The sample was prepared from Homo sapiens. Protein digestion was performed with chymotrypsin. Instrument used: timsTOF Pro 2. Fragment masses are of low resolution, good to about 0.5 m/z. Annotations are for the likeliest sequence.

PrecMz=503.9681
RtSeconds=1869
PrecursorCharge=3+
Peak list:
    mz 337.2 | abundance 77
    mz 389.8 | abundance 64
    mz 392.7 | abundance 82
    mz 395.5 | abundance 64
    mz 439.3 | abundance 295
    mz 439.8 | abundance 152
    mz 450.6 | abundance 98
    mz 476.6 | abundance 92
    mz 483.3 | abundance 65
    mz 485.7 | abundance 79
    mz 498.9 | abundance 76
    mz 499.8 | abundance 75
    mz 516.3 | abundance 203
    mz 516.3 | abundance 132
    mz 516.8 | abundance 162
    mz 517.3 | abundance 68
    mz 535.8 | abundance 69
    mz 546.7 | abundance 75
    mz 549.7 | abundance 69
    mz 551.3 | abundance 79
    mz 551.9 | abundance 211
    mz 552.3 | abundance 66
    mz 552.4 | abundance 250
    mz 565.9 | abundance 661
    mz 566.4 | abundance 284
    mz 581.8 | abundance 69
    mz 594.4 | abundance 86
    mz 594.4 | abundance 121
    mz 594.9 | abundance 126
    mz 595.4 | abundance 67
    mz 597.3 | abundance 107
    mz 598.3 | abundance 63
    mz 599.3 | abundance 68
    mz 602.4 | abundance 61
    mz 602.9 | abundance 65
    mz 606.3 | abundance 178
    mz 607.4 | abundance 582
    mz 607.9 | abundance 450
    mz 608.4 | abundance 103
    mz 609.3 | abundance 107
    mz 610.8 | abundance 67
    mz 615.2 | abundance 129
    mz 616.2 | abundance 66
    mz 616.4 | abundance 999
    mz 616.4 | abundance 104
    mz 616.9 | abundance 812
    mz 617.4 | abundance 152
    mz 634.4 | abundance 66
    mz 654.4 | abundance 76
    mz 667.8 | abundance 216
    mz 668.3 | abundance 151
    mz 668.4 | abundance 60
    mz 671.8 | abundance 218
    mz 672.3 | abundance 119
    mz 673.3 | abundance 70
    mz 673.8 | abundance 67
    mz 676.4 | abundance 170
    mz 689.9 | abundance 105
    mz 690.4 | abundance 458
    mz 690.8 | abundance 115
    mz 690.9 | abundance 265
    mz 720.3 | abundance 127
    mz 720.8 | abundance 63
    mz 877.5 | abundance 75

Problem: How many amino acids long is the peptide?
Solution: It contains 14 residues.

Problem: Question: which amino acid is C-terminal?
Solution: Leucine or isoleucine, i.e. L/I.

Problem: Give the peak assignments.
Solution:
389.8  b7++
439.3  b8++
516.3  b10++
565.9  b11++
607.4  b12-H2O++
616.4  b12++
689.9  b13++
877.5  b8

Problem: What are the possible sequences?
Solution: RRTVPPAVPGVTFL (prob. 99%)

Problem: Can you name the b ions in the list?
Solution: b7, b8, b10, b11, b12 and b13.

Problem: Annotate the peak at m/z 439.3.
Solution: The ion observed at m/z 439.3 is b8++. It represents the first 8 residues (RRTVPPAV), charge 2+.

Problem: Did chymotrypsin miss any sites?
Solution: The enzyme failed to cut after F13, giving a count of 1.